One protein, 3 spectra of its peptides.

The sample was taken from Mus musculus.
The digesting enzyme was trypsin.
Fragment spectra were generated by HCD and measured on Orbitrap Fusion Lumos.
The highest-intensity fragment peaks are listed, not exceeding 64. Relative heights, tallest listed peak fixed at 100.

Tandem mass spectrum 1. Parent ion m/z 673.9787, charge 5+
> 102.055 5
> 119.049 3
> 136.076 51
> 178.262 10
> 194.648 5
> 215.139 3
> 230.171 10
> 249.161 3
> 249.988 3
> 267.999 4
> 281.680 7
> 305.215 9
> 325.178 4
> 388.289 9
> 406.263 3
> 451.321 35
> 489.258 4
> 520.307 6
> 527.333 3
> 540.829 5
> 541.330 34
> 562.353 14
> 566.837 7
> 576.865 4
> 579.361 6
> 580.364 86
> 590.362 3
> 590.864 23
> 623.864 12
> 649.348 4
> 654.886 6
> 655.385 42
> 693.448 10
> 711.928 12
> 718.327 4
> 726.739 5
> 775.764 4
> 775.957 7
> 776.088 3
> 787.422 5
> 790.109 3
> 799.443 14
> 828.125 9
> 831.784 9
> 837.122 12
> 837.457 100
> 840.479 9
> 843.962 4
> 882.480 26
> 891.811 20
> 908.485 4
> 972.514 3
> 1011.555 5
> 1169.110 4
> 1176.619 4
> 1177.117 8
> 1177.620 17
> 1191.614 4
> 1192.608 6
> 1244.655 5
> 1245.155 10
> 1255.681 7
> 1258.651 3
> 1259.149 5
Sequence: [TMTpro]-TNEK[TMTpro]VELQELNDRFANYIEK[TMTpro], near certain, 99%
Annotation:
| m/z | ion |
|---|---|
| 102.055 | imm. E |
| 136.076 | imm. Y |
| 281.680 | y2-H2O(2+) |
| 305.215 | cleaved tag |
| 406.263 | b1 |
| 451.321 | y1 |
| 489.258 | int. RFAN |
| 520.307 | b2 |
| 541.330 | b4(2+) |
| 562.353 | y2-H2O |
| 580.364 | y2 |
| 590.864 | b5(2+) |
| 649.348 | b3 |
| 655.385 | b6(2+) |
| 693.448 | y3 |
| 711.928 | b7(2+) |
| 726.739 | b13(3+) |
| 775.764 | b14(3+) |
| 775.957 | b8(2+) |
| 787.422 | y10(2+) |
| 799.443 | b15(3+) |
| 837.457 | b16(3+) |
| 840.479 | b9(2+) |
| 843.962 | y11(2+) |
| 891.811 | b17(3+) |
| 908.485 | y12(2+) |
| 972.514 | y13(2+) |
| 1011.555 | b12(2+) |
| 1255.681 | b16(2+) |

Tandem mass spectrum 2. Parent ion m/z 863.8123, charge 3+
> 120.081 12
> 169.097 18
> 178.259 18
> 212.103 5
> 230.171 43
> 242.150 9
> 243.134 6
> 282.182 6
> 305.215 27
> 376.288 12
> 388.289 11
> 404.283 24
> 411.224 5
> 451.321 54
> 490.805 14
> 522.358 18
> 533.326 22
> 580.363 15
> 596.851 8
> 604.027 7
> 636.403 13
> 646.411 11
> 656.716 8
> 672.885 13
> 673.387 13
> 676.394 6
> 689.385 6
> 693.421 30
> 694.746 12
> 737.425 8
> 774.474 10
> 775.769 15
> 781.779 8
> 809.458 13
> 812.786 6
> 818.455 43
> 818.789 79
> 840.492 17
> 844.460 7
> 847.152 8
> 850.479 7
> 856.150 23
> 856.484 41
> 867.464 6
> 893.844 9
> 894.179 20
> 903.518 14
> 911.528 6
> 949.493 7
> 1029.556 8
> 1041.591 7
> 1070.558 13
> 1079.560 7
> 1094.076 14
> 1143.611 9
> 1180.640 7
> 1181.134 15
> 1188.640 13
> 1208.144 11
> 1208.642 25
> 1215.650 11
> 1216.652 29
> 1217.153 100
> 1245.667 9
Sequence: [TMTpro]-VELQELNDRFANYIEK[TMTpro], near certain, 99%
Annotation:
| m/z | ion |
|---|---|
| 120.081 | imm. F |
| 305.215 | cleaved tag |
| 376.288 | a1 |
| 404.283 | b1 |
| 451.321 | y1 |
| 533.326 | b2 |
| 580.363 | y2 |
| 646.411 | b3 |
| 672.885 | y8(2+) |
| 673.387 | y8(2+) iso1 |
| 774.474 | b4 |
| 867.464 | b12(2+) |
| 903.518 | b5 |
| 1041.591 | y6 |
| 1245.667 | b8 |
Looks chimeric with: [TMTpro]-K[TMTpro]ENPNANK[TMTpro]GTLEDQIIQANPALEAFGNAK[TMTpro] (5+), giving y2 522.358, y3 636.403, y4 693.421, y5 840.492, y6 911.528

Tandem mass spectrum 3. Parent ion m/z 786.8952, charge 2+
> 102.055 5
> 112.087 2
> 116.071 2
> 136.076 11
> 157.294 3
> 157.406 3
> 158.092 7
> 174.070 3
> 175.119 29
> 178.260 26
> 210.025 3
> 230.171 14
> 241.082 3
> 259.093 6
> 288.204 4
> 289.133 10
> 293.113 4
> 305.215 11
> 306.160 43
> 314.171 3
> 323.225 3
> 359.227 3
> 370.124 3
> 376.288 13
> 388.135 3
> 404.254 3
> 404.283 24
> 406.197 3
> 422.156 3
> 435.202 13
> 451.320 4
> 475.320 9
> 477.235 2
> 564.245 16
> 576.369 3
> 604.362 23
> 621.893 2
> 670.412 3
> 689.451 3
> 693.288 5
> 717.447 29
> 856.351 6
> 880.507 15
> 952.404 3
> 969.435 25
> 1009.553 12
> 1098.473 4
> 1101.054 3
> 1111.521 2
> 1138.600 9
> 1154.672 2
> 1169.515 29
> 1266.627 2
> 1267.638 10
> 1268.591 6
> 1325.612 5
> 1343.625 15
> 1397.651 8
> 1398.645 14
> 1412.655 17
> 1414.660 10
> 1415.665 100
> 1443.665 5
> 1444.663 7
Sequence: [TMTpro]-VAELYEEEMR, very likely, 90%
Annotation:
| m/z | ion |
|---|---|
| 102.055 | imm. E |
| 112.087 | imm. R-NH3 |
| 136.076 | imm. Y |
| 158.092 | y1-NH3 |
| 175.119 | y1 |
| 241.082 | int. EE-H2O |
| 259.093 | int. EE |
| 289.133 | y2-NH3 |
| 293.113 | int. YE |
| 305.215 | cleaved tag |
| 306.160 | y2 |
| 314.171 | int. AEL |
| 370.124 | int. EEE-H2O |
| 376.288 | a1 |
| 388.135 | int. EEE |
| 404.283 | b1 |
| 406.197 | int. ELY |
| 422.156 | int. YEE |
| 435.202 | y3 |
| 475.320 | b2 |
| 477.235 | int. AELY |
| 564.245 | y4 |
| 576.369 | a3 |
| 604.362 | b3 |
| 689.451 | a4 |
| 693.288 | y5 |
| 717.447 | b4 |
| 856.351 | y6 |
| 880.507 | b5 |
| 952.404 | y7-NH3 |
| 969.435 | y7 |
| 1009.553 | b6 |
| 1098.473 | y8 |
| 1138.600 | b7 |
| 1169.515 | y9 |
| 1267.638 | b8 |

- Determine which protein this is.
  Desmin (Des, P31001).

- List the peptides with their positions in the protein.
  TNEKVELQELNDRFANYIEK (105-124), VELQELNDRFANYIEK (109-124), VAELYEEEMR (150-159).

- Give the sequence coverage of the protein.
  covered=30; length=469 residues; coverage=6%